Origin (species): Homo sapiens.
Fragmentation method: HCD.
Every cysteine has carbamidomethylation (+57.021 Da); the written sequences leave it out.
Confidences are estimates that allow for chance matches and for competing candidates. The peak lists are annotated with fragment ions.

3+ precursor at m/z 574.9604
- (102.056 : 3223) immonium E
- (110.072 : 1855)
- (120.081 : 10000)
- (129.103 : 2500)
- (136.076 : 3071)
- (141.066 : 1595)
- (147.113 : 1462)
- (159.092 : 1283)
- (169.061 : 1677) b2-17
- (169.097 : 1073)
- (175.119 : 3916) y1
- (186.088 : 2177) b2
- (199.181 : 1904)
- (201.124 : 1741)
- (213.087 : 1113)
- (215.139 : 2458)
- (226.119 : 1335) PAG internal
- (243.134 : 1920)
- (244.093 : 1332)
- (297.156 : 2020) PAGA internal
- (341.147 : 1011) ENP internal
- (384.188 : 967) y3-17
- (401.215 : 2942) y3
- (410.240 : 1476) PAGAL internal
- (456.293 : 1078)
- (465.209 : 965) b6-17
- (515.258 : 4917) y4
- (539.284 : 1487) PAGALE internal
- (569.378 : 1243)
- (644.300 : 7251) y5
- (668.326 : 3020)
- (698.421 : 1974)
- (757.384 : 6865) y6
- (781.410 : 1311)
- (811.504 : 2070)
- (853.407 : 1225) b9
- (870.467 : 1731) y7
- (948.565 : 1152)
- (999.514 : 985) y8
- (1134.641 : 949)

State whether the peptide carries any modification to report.
Nope.

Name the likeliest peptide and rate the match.
* ANPAGALEEILENPER 99%

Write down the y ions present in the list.
y1, y3, y4, y5, y6, y7 and y8.

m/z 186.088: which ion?
What appears at m/z 186.088 is b2, namely the first 2 residues (AN), charge 1+.